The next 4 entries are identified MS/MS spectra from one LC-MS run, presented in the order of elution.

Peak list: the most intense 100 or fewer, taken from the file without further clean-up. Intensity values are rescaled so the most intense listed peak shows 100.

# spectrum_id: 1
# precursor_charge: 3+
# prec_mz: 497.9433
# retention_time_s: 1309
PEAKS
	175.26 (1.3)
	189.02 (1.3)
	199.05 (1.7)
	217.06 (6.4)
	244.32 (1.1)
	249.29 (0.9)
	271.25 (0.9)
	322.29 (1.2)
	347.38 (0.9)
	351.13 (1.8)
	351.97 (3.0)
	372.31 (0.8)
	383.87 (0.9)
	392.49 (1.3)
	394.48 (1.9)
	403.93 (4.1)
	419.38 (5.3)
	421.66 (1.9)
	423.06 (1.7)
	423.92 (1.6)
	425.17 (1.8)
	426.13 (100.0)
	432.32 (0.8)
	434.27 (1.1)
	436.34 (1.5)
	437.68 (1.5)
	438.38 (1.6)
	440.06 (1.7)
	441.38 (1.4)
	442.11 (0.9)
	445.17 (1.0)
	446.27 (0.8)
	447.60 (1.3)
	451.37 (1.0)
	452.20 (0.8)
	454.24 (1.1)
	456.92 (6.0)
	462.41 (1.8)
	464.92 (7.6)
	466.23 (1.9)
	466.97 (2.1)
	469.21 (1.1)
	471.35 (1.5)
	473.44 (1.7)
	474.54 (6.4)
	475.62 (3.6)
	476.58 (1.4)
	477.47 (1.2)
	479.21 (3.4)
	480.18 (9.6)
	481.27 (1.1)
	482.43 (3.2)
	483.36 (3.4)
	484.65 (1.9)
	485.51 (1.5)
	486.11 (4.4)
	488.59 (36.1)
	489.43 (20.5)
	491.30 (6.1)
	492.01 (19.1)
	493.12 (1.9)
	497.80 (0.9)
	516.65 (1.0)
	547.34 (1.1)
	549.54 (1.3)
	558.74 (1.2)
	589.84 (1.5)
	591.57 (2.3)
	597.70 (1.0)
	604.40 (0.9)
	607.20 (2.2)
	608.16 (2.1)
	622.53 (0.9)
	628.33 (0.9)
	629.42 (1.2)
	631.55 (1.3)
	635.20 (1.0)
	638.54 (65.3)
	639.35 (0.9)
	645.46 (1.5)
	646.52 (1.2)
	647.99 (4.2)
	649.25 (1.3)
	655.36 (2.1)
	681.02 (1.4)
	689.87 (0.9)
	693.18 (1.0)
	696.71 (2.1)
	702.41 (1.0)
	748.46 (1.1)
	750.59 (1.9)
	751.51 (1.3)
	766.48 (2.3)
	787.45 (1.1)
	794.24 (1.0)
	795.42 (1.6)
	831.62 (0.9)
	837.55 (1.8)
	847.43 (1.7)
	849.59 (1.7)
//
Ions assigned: 217.06: b2, 419.38: y8++, 426.13: y12+++, 492.01: p-H2O+++, 638.54: y12++, 655.36: b6, 766.48: y7
Call: SEPELVAPAKPTPR
Assignment confidence: fairly high
Monoisotopic mass: 1490.8093 Da
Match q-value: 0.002

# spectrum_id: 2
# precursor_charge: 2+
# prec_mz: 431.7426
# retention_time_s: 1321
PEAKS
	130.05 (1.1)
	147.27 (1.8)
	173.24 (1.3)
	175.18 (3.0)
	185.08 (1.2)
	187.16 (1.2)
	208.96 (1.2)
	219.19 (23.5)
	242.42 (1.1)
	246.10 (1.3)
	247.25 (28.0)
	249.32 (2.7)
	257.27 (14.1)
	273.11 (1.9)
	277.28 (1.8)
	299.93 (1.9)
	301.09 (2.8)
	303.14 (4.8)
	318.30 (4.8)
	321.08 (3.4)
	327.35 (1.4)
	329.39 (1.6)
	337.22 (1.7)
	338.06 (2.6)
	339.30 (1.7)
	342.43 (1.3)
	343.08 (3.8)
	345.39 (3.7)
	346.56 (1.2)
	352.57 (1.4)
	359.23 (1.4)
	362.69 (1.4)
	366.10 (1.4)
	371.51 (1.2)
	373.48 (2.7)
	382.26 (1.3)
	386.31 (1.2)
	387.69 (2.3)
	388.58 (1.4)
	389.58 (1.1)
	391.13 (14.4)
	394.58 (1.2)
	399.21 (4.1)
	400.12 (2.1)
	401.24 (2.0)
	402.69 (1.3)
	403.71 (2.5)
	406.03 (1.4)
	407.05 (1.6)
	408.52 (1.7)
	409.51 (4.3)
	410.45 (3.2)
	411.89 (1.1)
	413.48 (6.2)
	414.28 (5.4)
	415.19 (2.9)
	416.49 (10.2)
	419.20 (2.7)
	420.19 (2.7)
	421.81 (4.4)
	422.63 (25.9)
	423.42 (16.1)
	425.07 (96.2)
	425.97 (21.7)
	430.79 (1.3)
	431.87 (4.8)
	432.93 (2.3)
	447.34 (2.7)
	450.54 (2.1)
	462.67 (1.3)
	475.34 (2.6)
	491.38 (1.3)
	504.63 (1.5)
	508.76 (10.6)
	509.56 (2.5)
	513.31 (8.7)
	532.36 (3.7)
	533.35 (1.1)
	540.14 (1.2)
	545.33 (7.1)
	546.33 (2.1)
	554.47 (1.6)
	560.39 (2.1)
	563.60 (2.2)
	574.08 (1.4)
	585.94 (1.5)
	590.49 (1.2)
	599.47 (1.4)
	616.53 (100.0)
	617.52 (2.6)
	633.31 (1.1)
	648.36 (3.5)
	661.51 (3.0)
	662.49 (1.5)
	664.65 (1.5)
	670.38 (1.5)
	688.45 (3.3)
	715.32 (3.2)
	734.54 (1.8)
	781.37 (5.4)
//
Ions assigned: 175.18: y1, 219.19: a2, 247.25: b2, 303.14: y2, 318.30: b3, 416.49: y3, 422.63: p-H2O++, 447.34: b4, 545.33: y4, 546.33: y4 iso1, 560.39: b5, 616.53: y5, 617.52: y5 iso1, 688.45: b6
Call: FVAELQR
Assignment confidence: high
Monoisotopic mass: 861.4709 Da
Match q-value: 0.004

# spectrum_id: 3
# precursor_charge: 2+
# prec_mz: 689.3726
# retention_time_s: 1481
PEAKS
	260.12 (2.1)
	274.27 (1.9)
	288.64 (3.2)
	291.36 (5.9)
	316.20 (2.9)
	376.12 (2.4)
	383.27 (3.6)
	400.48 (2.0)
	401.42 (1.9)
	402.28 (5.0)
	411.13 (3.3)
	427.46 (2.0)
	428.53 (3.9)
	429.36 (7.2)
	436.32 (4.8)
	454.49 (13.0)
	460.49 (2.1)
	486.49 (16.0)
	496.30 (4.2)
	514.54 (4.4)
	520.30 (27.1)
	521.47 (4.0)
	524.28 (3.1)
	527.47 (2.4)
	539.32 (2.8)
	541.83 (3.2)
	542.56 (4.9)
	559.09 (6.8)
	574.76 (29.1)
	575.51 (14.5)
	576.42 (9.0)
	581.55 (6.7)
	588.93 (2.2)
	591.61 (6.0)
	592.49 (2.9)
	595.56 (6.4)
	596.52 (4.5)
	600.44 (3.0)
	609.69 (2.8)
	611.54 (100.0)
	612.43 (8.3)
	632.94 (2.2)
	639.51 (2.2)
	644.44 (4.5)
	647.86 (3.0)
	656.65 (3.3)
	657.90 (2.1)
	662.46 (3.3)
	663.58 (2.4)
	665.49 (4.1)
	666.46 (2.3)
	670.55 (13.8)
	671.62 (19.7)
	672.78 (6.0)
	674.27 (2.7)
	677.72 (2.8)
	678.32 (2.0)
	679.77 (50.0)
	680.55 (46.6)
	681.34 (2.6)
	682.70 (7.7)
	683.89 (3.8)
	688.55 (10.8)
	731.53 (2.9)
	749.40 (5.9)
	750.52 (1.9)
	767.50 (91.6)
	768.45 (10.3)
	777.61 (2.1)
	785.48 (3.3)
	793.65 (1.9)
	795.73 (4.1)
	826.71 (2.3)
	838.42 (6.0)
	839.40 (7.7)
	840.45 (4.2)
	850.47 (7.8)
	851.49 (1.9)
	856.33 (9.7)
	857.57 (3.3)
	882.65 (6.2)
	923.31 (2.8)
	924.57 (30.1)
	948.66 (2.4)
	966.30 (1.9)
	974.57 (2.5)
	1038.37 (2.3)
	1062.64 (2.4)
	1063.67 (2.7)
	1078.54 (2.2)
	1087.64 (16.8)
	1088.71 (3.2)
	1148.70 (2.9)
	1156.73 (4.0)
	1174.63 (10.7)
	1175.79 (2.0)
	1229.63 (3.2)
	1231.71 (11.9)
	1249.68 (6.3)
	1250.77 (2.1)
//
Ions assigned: 274.27: y3-NH3, 291.36: y3, 436.32: y4-H2O, 454.49: y4 or b8-NH3++, 611.54: b5, 612.43: b5 iso1, 670.55: y6, 749.40: y7-H2O, 767.50: y7, 768.45: y7 iso1, 777.61: b7-H2O, 924.57: b8, 1087.64: b9, 1088.71: b9 iso1, 1156.73: b10-H2O, 1174.63: b10, 1175.79: b10 iso1, 1231.71: b11
Call: LILRDPSEYSGK
Assignment confidence: high
Monoisotopic mass: 1376.7300 Da
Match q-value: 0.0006

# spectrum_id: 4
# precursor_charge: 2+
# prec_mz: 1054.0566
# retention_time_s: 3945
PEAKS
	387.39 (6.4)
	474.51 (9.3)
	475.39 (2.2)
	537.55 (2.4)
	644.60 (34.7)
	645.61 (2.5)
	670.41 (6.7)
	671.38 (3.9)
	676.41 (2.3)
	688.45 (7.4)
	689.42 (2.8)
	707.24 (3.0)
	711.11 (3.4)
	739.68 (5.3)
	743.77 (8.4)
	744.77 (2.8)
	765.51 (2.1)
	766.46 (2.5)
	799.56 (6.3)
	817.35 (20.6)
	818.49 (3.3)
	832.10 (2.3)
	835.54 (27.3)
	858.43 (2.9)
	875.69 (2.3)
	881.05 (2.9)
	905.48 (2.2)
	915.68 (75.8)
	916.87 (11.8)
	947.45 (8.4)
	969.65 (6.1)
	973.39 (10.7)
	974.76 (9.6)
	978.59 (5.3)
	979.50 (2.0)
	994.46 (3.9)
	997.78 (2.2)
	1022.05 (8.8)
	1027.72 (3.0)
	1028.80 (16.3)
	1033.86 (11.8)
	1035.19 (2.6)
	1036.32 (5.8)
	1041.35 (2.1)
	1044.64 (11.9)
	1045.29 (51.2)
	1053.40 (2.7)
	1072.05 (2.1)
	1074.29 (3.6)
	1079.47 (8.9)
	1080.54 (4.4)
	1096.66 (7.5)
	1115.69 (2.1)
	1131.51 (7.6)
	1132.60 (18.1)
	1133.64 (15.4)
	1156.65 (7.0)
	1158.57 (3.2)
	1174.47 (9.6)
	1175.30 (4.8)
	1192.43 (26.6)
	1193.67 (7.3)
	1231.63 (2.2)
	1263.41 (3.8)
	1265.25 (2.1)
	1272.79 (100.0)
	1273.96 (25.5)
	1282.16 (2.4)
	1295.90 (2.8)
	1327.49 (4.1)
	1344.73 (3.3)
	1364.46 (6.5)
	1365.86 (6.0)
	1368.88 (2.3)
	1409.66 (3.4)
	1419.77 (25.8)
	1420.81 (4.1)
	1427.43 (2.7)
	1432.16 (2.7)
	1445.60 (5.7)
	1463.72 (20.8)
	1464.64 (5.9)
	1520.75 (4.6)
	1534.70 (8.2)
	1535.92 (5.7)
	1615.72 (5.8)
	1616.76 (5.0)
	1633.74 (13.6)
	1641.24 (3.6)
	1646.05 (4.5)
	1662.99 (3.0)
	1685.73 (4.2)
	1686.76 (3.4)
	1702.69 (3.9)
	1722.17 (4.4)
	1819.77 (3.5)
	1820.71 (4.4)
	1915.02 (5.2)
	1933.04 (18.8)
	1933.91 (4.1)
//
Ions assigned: 387.39: y3, 474.51: y4, 475.39: y4 iso1, 644.60: y6, 645.61: y6 iso1, 670.41: b6-H2O, 688.45: b6, 689.42: b6 iso1, 743.77: y7, 744.77: y7 iso1, 817.35: b7-H2O, 832.10: y15++, 835.54: b7, 858.43: y8, 915.68: y9, 916.87: y9 iso1, 947.45: y17++, 1028.80: y10, 1045.29: p-H2O++, 1079.47: b9, 1080.54: b9 iso1, 1174.47: b10-H2O, 1175.30: b10-H2O iso1, 1192.43: b10, 1231.63: b11-H2O, 1272.79: y12, 1273.96: y12 iso1, 1419.77: y13, 1420.81: y13 iso1, 1445.60: b13-H2O, 1463.72: b13, 1464.64: b13 iso1, 1520.75: b14, 1534.70: y14, 1615.72: b15-H2O, 1633.74: b15, 1662.99: y15, 1915.02: b18-H2O, 1933.04: b18, 1933.91: b18 iso1
Call: TLTEQDFPFIGDVGLSVIR
Assignment confidence: high
Monoisotopic mass: 2106.0997 Da
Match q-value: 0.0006

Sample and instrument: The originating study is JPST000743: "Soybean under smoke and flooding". Sample details: organism: Glycine max. Protein digestion was performed with trypsin. The spectra were recorded on LTQ Orbitrap. Fragment tolerance: 0.5 m/z.